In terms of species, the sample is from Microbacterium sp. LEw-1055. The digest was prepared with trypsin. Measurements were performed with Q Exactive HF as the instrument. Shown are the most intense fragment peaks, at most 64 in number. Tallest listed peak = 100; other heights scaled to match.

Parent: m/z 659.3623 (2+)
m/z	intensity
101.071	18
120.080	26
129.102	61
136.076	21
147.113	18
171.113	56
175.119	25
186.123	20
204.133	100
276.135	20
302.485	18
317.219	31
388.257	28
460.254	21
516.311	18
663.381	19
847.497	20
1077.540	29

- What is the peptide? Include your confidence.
  LGGDQALFQAIGK, 0.99

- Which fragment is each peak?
  204.13 (y2); 129.10 (y1-H2O); 171.11 (b2); 317.22 (y3); 388.26 (y4); 120.08 (imm. F); 460.25 (QALF internal); 847.50 (y8); 276.14 (FQ internal); 186.12 (y2-H2O); 663.38 (y6); 516.31 (y5); 101.07 (imm. Q); 147.11 (y1)